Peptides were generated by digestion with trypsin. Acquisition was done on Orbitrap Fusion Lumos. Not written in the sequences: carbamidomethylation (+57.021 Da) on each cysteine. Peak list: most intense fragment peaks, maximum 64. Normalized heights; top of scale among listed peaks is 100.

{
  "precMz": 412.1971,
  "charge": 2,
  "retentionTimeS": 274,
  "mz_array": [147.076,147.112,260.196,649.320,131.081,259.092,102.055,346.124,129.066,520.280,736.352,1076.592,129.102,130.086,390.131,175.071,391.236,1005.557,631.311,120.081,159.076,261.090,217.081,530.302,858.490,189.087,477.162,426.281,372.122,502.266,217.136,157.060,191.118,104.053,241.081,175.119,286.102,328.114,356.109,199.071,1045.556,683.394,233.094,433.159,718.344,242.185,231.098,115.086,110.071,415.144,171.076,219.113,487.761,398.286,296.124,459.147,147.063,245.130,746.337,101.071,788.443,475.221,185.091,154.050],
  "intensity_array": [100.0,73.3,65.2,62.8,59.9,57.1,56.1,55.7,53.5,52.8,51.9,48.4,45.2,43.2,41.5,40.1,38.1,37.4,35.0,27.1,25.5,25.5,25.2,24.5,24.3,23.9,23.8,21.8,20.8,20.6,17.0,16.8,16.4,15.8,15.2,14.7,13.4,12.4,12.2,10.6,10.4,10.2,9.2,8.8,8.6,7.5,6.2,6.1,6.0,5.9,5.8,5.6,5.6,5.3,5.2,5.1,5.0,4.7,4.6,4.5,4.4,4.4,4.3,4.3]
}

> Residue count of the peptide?
7 residues long.

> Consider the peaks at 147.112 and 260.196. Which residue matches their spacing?
The gap comes to 113.084. The residue that fits is leucine or isoleucine (L/I), residue mass 113.084.

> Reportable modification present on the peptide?
No, none to report.

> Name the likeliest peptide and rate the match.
{"SSEEMIK": 0.99}

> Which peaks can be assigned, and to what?
immonium E	102.055
immonium M	104.053
y1-H2O	129.102
y1-NH3	130.086
a2	147.076
y1	147.112
b2-H2O	157.060
b2	175.071
SE-CO internal	189.087
SE-H2O internal	199.071
SE internal	217.081
MI-CO internal	217.136
EE-CO internal	231.098
EM-CO internal	233.094
EE-H2O internal	241.081
y2-H2O	242.185
MI internal	245.130
EE internal	259.092
y2	260.196
EM internal	261.090
b3-H2O	286.102
SEE-H2O internal	328.114
SEE internal	346.124
EEM-H2O internal	372.122
EEM internal	390.131
y3	391.236
b4-H2O	415.144
b4	433.159
SEEM internal	477.162
y4-H2O	502.266
y4	520.280
y5-H2O	631.311
y5	649.320
y6-H2O	718.344
y6	736.352

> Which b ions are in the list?
b2 and b4.

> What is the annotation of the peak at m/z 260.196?
Ion y2 is the peak at m/z 260.196: the last 2 residues (IK), charge 1+.

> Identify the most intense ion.
m/z 147.076 is labelled a2, which refers to the first 2 residues (SS), charge 1+, minus CO.

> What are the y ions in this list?
y1, y2, y3, y4, y5 and y6.